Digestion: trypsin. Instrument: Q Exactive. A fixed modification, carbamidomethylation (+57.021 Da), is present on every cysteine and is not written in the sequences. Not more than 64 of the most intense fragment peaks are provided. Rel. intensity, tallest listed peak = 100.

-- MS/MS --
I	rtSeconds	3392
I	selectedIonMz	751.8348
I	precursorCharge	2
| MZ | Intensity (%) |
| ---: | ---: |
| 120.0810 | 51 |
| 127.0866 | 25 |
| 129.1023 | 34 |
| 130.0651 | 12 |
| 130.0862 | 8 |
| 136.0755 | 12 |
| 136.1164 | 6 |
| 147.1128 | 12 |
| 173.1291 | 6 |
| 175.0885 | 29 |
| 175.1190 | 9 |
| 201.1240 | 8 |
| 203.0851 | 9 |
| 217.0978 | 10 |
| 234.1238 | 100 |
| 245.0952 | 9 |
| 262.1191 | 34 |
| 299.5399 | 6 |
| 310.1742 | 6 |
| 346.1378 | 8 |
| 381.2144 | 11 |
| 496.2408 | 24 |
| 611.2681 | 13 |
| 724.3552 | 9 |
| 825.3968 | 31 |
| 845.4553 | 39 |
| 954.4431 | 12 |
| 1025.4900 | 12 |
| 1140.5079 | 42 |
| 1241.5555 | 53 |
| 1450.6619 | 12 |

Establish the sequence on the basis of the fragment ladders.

The neutral mass is 1501.655 Da for the 2+ precursor at m/z 751.8348.

Stepping through the y ions from the C-terminus, beginning from water plus a proton (19.018):
y1 147.1128: +128.0950 = K
y2 310.1742: +163.0614 = Y
y3 381.2144: +71.0402 = A
y4 496.2408: +115.0264 = D
y5 611.2681: +115.0273 = D
y6 724.3552: +113.0871 = L/I
y7 825.3968: +101.0416 = T
y8 954.4431: +129.0463 = E
y9 1025.4900: +71.0469 = A
y10 1140.5079: +115.0179 = D
y11 1241.5555: +101.0476 = T
Taking the last y ion from MH+ leaves 261.11 = a gap that may be F + N (this step gives no order)

Reading, N- to C-terminus: <261.11>TDAETLDDAYK (unresolved stretches are given as masses). Read L as L or I.

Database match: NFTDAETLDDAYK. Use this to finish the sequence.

NF weighs 261.111, for the gap of 261.11.
Its calculated mass is 1501.657 Da, and the precursor gives 1501.655.

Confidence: secure, 99%
Ions assigned: imm(F) at 120.08 | y1-H2O at 129.10 | y1-NH3 at 130.09 | imm(Y) at 136.08 | y1 at 147.11 | a2 at 234.12 | b2-NH3 at 245.10 | b2 at 262.12 | y2 at 310.17 | b3-NH3 at 346.14 | y3 at 381.21 | y4 at 496.24 | y5 at 611.27 | y6 at 724.36 | y7 at 825.40 | y8 at 954.44 | y9 at 1025.49 | y10 at 1140.51 | y11 at 1241.56